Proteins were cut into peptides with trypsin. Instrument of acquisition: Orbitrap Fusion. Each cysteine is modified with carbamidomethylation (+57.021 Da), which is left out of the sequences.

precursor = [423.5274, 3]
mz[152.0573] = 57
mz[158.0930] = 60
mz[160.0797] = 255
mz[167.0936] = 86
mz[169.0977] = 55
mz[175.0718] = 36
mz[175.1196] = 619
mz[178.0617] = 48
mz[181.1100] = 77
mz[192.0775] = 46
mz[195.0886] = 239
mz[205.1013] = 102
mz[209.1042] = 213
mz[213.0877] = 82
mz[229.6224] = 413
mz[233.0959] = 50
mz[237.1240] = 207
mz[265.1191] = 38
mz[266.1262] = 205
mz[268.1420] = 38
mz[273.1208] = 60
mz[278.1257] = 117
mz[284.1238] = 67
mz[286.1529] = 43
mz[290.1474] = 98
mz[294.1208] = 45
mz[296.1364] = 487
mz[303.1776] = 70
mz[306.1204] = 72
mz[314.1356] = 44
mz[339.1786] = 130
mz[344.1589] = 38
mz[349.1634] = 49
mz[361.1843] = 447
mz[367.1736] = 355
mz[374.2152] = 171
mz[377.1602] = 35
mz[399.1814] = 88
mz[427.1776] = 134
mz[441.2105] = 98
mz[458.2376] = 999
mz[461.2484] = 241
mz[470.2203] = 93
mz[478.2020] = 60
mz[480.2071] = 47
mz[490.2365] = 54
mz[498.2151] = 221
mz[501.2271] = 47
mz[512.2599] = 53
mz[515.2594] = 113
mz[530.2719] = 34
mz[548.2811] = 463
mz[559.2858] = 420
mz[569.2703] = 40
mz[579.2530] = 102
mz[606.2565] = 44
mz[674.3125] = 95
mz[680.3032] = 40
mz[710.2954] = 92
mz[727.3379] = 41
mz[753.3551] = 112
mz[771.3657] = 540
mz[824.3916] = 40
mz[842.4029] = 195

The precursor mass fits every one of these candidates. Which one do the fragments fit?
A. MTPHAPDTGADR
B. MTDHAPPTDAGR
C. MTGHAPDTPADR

Answer C: MTGHAPDTPADR.

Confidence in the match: 99%
Annotation:
175.1196 y1
290.1474 y2
361.1843 y3
458.2376 y4
229.6224 y4^2
559.2858 y5
674.3125 y6
771.3657 y7
842.4029 y8
490.2365 y9^2
569.2703 y11^2
233.0959 b2
427.1776 b4
498.2151 b5
710.2954 b7
158.0930 y1-NH3
273.1208 y2-NH3
344.1589 y3-NH3
441.2105 y4-NH3
753.3551 y7-H2O
824.3916 y8-H2O
480.2071 b5-H2O
205.1013 a2
399.1814 a4
470.2203 a5
167.0936 internal GH-CO
169.0977 internal AP
181.1100 internal HA-CO
195.0886 internal GH
209.1042 internal HA
213.0877 internal PD
266.1262 internal GHA
278.1257 internal TGH-H2O
284.1238 internal APD
296.1364 internal TGH
314.1356 internal PDT
367.1736 internal TGHA